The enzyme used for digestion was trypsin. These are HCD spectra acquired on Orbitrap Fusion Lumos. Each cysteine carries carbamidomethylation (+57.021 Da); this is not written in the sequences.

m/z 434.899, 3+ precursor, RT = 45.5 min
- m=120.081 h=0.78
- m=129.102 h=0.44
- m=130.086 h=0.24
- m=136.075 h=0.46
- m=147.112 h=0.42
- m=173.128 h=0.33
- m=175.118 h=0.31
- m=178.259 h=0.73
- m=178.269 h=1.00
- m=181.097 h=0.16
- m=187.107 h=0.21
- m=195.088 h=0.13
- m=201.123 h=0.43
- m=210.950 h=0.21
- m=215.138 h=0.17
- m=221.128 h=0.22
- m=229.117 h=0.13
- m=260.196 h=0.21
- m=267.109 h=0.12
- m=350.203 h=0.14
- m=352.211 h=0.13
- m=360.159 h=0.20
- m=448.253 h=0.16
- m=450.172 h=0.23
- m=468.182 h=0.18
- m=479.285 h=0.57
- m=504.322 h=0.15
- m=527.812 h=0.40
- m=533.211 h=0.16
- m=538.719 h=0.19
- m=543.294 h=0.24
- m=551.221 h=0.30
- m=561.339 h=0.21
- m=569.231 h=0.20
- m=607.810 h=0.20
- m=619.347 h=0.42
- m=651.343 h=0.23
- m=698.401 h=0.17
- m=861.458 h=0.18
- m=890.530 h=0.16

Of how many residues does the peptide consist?
Its length is 11 residues.

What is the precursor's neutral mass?
Multiplying (m/z − 1.00728) by 3 gives a neutral mass of 1301.675 Da.

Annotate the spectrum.
ion	m/z
Imm-F	120.081
y1-H2O	129.102
y1-NH3	130.086
Imm-Y	136.075
y1	147.112
y4	448.253
y9-H2O++	543.294
y5	561.339
y10-NH3++	607.810
y6	698.401
y7	861.458

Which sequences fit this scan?
AQEIYHLFGPK
Confidence: very high, 99%

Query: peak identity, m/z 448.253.
You are looking at y4 at m/z 448.253, which corresponds to the last 4 residues (FGPK), charge 1+.

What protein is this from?
Aspartoacylase (ASPA, A0A096P2D8, Papio anubis), residues 93 to 103.

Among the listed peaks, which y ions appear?
y1, y4, y5, y6 and y7.